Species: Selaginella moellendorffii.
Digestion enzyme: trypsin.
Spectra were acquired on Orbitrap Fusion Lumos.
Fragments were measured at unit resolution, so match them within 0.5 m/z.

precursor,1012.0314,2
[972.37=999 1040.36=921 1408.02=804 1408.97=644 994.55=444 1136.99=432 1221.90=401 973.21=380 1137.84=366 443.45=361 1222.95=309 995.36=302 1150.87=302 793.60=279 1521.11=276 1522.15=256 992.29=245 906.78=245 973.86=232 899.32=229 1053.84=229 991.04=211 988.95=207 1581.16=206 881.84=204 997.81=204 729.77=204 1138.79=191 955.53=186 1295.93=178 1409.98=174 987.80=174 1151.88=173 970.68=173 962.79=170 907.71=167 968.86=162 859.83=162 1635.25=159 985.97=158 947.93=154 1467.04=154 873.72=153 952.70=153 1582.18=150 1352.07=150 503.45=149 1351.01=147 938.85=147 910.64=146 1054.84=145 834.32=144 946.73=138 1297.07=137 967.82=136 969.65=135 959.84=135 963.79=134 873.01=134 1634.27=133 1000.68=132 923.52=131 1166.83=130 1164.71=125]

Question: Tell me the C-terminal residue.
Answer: Lysine, i.e. K.

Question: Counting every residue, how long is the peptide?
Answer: Its length is 18 residues.

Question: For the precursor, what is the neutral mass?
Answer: First m/z − 1.00728, then × 2: 2022.048 Da.

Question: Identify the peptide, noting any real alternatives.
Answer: NFQLLGEAYQTLSDPAKK, 0.99

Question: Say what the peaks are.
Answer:
y(4) 443.45
y(8) 859.83
y(9) 987.80
y(10) 1150.87
y(11) 1221.90
y(12) 1351.01
y(13) 1408.02
y(14) 1521.11
y(15) 1634.27
y(16)(2+) 881.84
b(4) 503.45
b(8) 873.72
b(10) 1164.71
b(14) 1581.16
y(9)-NH3 970.68
y(10) 13C 1151.88
y(11) 13C 1222.95
y(12) 13C 1352.07
y(13) 13C 1408.97
y(14) 13C 1522.15
b(14) 13C 1582.18
y(15) 13C 1635.25

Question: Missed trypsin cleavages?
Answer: 1, on the C-terminal side of K17.

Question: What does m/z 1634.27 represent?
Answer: That peak, m/z 1634.27, is y(15): the last 15 residues (LLGEAYQTLSDPAKK), charge 1+.